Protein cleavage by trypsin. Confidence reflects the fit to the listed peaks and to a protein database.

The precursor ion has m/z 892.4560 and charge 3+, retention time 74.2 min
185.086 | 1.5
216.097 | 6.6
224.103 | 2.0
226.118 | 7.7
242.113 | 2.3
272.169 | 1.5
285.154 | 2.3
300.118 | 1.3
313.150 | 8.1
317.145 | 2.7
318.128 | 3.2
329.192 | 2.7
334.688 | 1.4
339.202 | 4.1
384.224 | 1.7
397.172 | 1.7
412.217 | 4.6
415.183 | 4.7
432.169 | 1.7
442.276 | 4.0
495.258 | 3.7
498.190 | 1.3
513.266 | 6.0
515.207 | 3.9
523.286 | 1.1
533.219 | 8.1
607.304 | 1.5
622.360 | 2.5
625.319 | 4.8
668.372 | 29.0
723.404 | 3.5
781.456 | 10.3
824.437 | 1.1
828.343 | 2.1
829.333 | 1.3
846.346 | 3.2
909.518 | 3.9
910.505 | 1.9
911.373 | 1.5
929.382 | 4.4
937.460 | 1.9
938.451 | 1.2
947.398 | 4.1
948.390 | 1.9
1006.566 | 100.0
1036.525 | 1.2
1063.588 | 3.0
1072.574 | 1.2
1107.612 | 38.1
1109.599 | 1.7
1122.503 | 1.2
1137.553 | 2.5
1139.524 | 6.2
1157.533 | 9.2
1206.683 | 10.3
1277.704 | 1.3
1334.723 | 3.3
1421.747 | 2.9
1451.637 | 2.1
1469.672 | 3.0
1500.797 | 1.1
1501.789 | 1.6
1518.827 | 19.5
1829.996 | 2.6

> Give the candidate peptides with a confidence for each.
#1 SQTDTPSETPLPSGAVTPQLPELGPR - 99%

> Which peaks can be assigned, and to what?
216.097: b_2 | 224.103: internal-PSG-H2O | 226.118: internal-PQ | 242.113: internal-PSG | 272.169: y_2 | 300.118: b_3-NH3 | 313.150: internal-PSGA | 317.145: b_3 | 318.128: internal-TDT | 329.192: y_3 | 334.688: y_6++ | 339.202: internal-PQL | 412.217: internal-PSGAV | 415.183: internal-TDTP | 432.169: b_4 | 442.276: y_4 | 513.266: internal-PSGAVT | 515.207: b_5-H2O | 523.286: internal-PLPSGA | 533.219: b_5 | 625.319: internal-PSETPL | 668.372: y_6 | 781.456: y_7 | 828.343: b_8-H2O | 846.346: b_8 | 909.518: y_8 | 929.382: b_9-H2O | 947.398: b_9 | 1006.566: y_9 | 1107.612: y_10 | 1139.524: b_11-H2O | 1157.533: b_11 | 1206.683: y_11 | 1277.704: y_12 | 1334.723: y_13 | 1469.672: b_15 | 1500.797: y_15-H2O | 1501.789: y_15-NH3 | 1518.827: y_15 | 1829.996: y_18

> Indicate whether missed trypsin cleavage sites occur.
None.